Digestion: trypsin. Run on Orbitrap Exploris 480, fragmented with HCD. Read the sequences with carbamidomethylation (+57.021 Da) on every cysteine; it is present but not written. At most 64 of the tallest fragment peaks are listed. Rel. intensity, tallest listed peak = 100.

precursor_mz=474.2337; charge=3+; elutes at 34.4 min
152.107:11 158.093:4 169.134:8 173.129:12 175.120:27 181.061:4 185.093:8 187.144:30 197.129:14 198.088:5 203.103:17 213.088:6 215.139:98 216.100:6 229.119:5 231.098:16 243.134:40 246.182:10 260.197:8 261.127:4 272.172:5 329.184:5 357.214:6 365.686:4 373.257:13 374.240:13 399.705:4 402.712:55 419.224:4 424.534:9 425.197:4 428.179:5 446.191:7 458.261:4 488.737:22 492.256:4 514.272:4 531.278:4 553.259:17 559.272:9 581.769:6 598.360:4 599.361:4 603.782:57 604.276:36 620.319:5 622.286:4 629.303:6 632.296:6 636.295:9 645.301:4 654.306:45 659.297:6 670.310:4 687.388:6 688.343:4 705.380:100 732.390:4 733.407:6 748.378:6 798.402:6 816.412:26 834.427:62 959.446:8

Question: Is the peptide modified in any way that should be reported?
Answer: None.

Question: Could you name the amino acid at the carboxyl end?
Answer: Arginine, i.e. R.

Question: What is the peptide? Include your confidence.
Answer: LTTEGDCRDVVR, 99%

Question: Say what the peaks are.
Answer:
- 215.139: b(2)
- 603.782: y(10)++
- 402.712: y(6)++
- 654.306: y(11)++
- 187.144: a(2)
- 175.120: y(1)
- 488.737: y(8)++
- 553.259: y(9)++
- 203.103: int TT
- 231.098: int TE
- 197.129: b(2)-H2O
- 373.257: y(3)
- 959.446: y(8)-NH3
- 185.093: int TT-H2O
- 213.088: int TE-H2O
- 158.093: y(1)-NH3
- 645.301: y(11)-H2O++
Another precursor seems to contribute: SLQQGYPR (2+), giving y(2) 272.172, b(3) 329.184, y(4) 492.256, y(5) 620.319, y(6) 748.378